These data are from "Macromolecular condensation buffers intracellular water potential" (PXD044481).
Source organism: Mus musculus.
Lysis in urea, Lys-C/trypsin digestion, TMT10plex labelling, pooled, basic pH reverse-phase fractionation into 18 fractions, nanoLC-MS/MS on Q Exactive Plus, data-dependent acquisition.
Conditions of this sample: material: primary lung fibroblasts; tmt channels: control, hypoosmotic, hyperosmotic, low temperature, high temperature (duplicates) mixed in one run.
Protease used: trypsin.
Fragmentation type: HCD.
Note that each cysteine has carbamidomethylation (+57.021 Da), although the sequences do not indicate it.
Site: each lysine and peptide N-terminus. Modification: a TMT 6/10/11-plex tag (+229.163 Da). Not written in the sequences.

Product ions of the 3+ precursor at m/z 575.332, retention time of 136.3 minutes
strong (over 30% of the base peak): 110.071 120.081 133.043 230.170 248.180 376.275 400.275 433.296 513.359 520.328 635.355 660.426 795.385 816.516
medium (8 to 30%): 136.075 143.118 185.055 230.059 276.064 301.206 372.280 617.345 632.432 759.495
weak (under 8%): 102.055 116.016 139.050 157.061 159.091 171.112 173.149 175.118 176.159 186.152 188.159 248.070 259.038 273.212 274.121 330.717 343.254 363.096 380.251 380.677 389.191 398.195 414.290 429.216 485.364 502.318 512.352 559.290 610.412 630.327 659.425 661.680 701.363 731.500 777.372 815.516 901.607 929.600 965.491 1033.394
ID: AVLFVGLCDSGK
Probability: 0.99
Competing matches: nothing close
Molecular formula: C72[13C]8H132N16[15N]2O21S | Intensity explained: 82% | Bond coverage: 11 of 11 | Source protein: Signal recognition particle receptor subunit beta (Srprb, P47758) | Location: 64-75 | Taxon: Mus musculus | Precursor neutral mass: 1722.974 Da | Residues the ladder does not order: none
Fragment matches:
660.426 b4
513.359 b3
816.516 b6
520.328 y3
230.170 cleaved tag
120.081 Imm-F
433.296 y2
400.275 b2
635.355 y4
133.043 Imm-C(cam)
376.275 y1
795.385 y5
759.495 b5
301.206 b1
276.064 internal-CD
143.118 internal-GL-28
632.432 a4
372.280 a2
617.345 y4-18
171.112 internal-GL
273.212 a1
485.364 a3
389.191 y5-18^2+
901.607 a7
965.491 y7
929.600 b7
731.500 a5
363.096 internal-CDS
502.318 y3-18
777.372 y5-18
248.070 internal-CD-28
274.121 internal-LC
398.195 y5^2+